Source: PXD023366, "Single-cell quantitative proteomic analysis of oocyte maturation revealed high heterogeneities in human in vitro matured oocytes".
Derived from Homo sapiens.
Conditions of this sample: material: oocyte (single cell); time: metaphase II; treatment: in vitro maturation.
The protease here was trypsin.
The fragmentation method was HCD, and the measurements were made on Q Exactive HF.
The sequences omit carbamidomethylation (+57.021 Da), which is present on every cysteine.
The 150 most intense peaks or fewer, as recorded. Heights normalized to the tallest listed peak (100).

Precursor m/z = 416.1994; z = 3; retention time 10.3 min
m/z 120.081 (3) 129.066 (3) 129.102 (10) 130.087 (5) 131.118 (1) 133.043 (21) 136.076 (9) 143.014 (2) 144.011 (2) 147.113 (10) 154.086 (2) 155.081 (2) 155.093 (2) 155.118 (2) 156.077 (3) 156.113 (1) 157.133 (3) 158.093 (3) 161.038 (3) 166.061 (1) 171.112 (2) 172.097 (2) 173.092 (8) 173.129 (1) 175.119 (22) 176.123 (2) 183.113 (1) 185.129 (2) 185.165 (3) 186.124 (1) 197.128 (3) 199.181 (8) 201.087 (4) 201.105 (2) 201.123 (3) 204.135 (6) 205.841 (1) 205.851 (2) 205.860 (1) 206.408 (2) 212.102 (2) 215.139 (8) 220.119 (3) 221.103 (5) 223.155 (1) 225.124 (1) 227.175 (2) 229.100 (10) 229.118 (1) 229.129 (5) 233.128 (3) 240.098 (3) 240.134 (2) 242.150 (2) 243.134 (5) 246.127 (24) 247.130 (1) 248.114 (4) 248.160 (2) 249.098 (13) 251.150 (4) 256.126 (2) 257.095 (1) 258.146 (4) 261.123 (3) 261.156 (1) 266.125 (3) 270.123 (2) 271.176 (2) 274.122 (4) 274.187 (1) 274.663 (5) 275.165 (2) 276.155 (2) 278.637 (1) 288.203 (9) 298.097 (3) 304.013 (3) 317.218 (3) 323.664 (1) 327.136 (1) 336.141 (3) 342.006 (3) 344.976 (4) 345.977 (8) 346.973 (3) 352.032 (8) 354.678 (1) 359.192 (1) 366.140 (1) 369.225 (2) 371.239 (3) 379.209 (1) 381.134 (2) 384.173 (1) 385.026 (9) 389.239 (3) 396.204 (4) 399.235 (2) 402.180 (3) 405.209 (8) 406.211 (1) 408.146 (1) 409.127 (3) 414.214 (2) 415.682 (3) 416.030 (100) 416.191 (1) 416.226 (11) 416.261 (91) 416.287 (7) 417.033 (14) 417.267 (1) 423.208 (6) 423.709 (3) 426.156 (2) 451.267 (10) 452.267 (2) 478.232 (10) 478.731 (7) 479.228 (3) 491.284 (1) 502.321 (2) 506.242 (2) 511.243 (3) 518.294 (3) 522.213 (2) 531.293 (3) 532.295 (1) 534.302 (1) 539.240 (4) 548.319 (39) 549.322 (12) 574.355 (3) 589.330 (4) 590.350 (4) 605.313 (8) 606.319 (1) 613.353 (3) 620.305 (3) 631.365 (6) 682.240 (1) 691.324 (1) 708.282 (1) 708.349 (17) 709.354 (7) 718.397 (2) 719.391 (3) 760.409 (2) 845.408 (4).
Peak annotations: 175.12 [y1+], 288.20 [y2+], 451.27 [y3+], 548.32 [y4+], 274.66 [y4++], 708.35 [y5+], 354.68 [y5++], 845.41 [y6+], 423.21 [y6++], 274.12 [b2+], 402.18 [b3+], 539.24 [b4+], 270.12 [b4++], 158.09 [y1-NH3+], 271.18 [y2-NH3+], 531.29 [y4-NH3+], 691.32 [y5-NH3+], 384.17 [b3-H2O+], 522.21 [b4-NH3+], 682.24 [b5-NH3+], 133.04 [a1+], 246.13 [a2+], 511.24 [a4+], 379.21 [internal LQH], 426.16 [internal QHC], 136.08 [immonium Y], 176.12 [y1+ iso1], 247.13 [a2+ iso1], 275.17 [y4++ iso1], 423.71 [y6++ iso1], 452.27 [y3+ iso1], 532.30 [y4-NH3+ iso1], 549.32 [y4+ iso1], 709.35 [y5+ iso1]
Peptide call: CLQHCPYLR
Estimated probability: 0.99
Elemental formula: C53H83N17O14S2
Error: +1.4 ppm
Matched intensity: 28%
Cleavages seen: 7 of 8
Protein: NACHT, LRR and PYD domains-containing protein 5 (NLRP5, P59047)
Species: Homo sapiens
Termini: one end was not made by the enzyme
Order not fixed by the main ion series: C1-L2